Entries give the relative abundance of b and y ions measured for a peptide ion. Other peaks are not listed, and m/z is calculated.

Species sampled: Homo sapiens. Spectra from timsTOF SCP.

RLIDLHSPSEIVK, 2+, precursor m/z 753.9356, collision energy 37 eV
<peaks>
359.265 49 y3;
383.277 62 b3;
498.303 100 b4;
611.388 70 b5;
672.393 72 y6;
748.446 54 b6;
759.425 60 y7;
835.478 78 b7;
1009.568 56 y9;
1148.606 45 b10;
1261.690 42 b11
</peaks>

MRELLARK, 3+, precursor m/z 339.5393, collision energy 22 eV
<peaks>
288.149 68 b2;
300.713 40 y5++;
303.214 28 y2;
322.183 21 b5++;
365.235 18 y6++;
374.251 100 y3;
417.191 53 b3;
435.753 16 b7++;
443.285 19 y7++;
487.335 51 y4;
530.276 26 b4;
600.419 11 y5;
643.360 18 b5;
714.397 18 b6;
729.462 4 y6;
870.498 15 b7
</peaks>

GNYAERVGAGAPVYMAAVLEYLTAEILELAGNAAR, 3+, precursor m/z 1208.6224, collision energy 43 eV
<peaks>
246.156 41 y2;
317.193 35 y3;
431.236 28 y4;
488.258 100 y5;
559.295 47 y6;
672.379 33 y7;
790.384 34 b7;
801.421 35 y8;
804.385 12 b16++;
889.438 34 b18++;
914.505 28 y9;
945.980 27 b19++;
973.533 6 y18++;
1010.501 21 b20++;
1027.589 11 y10;
1046.501 3 b11;
1092.033 13 b21++;
1148.575 25 b22++;
1156.632 12 y11;
1199.099 32 b23++;
1227.669 13 y12;
1234.618 27 b24++;
1355.681 23 b26++;
1476.744 22 b28++
</peaks>

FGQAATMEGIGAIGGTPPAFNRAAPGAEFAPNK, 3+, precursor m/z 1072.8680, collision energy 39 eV
<peaks>
404.193 56 b4;
475.230 43 b5;
576.278 63 b6;
576.314 58 y5;
877.952 64 y17++;
893.382 33 b9;
956.987 54 y19++;
985.498 54 y20++;
1006.466 58 b10;
1072.542 15 y11;
1073.031 6 b22++;
1077.558 29 y22++;
1106.069 45 y23++;
1108.549 45 b23++;
1247.609 45 b13;
1255.643 100 y26++;
1304.630 21 b14
</peaks>

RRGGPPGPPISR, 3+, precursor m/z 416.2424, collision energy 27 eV
<peaks>
262.151 37 y2;
262.656 54 b5++;
285.174 72 y5++;
311.183 80 b6++;
339.693 16 b7++;
370.231 61 b3;
375.235 36 y3;
388.220 73 b8++;
427.252 33 b4;
436.746 44 b9++;
472.288 88 y4;
493.288 83 b10++;
569.341 100 y5;
621.358 33 b6;
626.362 76 y6;
678.379 5 b7;
723.415 70 y7;
820.468 39 y8;
934.510 35 y10
</peaks>

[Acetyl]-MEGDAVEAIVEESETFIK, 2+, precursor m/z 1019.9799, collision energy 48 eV
<peaks>
475.149 73 b4;
508.313 61 y4;
546.186 99 b5;
645.255 45 b6;
774.297 81 b7;
845.335 100 b8;
853.430 28 y7;
958.419 77 b9;
982.473 27 y8;
1081.541 42 y9;
1265.662 61 y11
</peaks>